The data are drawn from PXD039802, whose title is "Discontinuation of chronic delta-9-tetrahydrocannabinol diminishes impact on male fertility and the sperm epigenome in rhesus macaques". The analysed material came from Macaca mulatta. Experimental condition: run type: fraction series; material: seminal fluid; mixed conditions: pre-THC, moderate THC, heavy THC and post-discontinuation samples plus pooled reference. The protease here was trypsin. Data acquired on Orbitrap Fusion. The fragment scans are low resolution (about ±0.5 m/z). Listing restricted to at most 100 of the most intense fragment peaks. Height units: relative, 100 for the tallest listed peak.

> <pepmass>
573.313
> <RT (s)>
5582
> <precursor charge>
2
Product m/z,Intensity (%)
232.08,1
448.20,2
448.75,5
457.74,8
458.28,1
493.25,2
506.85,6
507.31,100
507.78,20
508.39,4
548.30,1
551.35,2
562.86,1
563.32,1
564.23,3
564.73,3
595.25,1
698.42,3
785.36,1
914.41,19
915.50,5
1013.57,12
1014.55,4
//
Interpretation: (+304.21)-FVFSEVN (confidence 0.99)
PTMs: a TMTpro tag on the N-terminus | Molecular formula: C48[13C]7H81N9[15N]2O15 | Explained intensity: 26% | Bond coverage: 5 of 6 | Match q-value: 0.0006 | Observed mass: 1144.611 Da | Termini: one end was not made by the enzyme | Order not fixed by the main ion series: F1-V2
Annotated peaks:
914.41 b5
1013.57 b6
915.50 b5 isotope
1014.55 b6 isotope
698.42 b3
564.23 parent-H2O++
551.35 b2
448.20 y4
232.08 y2
785.36 b4